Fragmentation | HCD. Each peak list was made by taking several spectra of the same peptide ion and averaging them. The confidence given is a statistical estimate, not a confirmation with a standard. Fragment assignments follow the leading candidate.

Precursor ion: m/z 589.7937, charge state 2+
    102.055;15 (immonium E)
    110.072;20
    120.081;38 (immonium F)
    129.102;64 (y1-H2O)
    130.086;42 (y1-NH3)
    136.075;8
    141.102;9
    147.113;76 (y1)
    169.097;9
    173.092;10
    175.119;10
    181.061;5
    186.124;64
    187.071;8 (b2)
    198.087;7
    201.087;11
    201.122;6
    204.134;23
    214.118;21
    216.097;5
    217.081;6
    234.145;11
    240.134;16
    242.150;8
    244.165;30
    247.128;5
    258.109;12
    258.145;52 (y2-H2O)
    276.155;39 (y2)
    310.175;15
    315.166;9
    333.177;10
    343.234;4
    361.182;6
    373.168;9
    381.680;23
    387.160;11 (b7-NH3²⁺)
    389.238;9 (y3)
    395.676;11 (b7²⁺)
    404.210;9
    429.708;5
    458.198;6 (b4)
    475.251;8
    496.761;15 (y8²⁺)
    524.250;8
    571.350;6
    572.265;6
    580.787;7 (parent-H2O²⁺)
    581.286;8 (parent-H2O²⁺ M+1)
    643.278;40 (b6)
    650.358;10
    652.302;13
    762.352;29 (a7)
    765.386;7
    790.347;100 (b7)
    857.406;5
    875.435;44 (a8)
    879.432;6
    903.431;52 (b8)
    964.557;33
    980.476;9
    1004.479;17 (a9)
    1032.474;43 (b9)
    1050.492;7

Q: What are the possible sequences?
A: ADRDANFIEK - 99%

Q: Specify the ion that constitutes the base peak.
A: The identity of the m/z 790.347 peak is b7: the first 7 residues (ADRDANF), charge 1+.

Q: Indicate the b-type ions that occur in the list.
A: b2, b4, b6, b7, b8 and b9.

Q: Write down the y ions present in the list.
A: y1, y2, y3 and y8.